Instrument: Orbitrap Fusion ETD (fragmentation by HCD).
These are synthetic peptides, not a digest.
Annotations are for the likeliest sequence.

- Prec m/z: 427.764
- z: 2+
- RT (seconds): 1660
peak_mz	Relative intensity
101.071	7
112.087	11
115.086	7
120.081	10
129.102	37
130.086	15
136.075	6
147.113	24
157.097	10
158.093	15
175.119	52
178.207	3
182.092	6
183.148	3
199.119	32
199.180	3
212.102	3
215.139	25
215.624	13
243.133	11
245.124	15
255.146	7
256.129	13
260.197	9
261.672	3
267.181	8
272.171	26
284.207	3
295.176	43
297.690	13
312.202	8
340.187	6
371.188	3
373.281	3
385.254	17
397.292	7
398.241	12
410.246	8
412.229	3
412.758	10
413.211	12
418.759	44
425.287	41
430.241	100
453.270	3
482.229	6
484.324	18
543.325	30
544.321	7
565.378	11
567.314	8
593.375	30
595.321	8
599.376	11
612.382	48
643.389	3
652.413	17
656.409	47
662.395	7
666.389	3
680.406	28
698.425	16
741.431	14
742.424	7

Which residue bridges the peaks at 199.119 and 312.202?
Gap: 113.083 | Match: leucine or isoleucine (L/I) | Residue mass: 113.084

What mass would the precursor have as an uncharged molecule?
Neutral mass: 853.513 Da; formula: (m/z − 1.00728) × 2.

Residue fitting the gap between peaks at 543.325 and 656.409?
Here the gap is 113.084, a match for leucine or isoleucine (L/I) with its residue mass of 113.084.

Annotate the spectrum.
mz,ion
175.12,y1+
430.24,y4+
215.62,y4++
543.33,y5+
656.41,y6+
199.12,b1+
312.20,b2+
425.29,b3+
261.67,b4++
593.38,b5+
680.41,b6+
158.09,y1-NH3+
245.12,y2-NH3+
412.23,y4-H2O+
413.21,y4-NH3+
295.18,b2-NH3+
662.40,b6-H2O+
284.21,a2+
397.29,a3+
565.38,a5+
652.41,a6+
418.76,precursor-H2O++
256.13,int(PAS)
112.09,imm R-NH3

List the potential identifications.
(+42.01)-RLLPASR
P(correct): 90%
Close rivals: none

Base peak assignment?
The peak at m/z 430.241 comes from y4+, that is, the last 4 residues (PASR), charge 1+.

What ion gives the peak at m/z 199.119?
m/z 199.119 is labelled b1+, which refers to the first residue (R), charge 1+.

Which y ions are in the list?
y1, y4, y5 and y6.